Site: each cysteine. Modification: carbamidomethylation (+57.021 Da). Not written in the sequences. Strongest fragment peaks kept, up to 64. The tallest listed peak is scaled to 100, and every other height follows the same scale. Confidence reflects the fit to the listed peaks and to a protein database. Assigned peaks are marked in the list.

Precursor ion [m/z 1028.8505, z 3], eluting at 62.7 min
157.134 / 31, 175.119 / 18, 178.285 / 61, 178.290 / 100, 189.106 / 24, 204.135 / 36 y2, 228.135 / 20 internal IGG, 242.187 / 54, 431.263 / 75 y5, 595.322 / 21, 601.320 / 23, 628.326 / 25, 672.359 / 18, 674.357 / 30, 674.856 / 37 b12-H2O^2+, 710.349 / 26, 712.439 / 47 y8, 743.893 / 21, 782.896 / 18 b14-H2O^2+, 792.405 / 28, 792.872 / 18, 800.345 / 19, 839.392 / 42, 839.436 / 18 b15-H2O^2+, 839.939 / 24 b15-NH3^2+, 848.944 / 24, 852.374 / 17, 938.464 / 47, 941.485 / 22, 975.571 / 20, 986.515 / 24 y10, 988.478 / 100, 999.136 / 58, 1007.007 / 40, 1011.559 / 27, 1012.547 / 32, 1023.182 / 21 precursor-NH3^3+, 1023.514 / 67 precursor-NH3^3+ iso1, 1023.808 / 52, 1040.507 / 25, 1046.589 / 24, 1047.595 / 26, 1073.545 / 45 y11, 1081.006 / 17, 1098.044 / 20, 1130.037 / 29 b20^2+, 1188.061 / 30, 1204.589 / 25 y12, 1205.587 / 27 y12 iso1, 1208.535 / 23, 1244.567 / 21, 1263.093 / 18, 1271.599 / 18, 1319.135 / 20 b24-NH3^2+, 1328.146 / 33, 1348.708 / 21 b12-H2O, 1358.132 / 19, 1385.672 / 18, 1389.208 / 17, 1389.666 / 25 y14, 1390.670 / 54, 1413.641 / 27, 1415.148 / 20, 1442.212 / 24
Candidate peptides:
1) M[Oxidation]GQQTLLLTHNIDTLGQMSCNPAIGGIGK - good, 90%
PTMs: oxidation on M1; Chemical formula: C129H218N38O43S3; Theoretical neutral mass: 3083.5202 Da; Explained intensity: 29%; Bond coverage: 8 of 28; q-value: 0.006; Protein match: tRNA uridine 5-carboxymethylaminomethyl modification enzyme MnmG (mnmG, Q8XAY0); Protein positions: 28-56; Organism: Escherichia coli; Residues the ladder does not order: M1-L15, G16-Q17, P22-I24, G25-I27, G28-K29

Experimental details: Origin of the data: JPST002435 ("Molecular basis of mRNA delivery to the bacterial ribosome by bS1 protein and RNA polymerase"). The sample derives from Escherichia coli. Digestion enzyme: trypsin. Fragmentation: HCD; instrument: Orbitrap Fusion Lumos.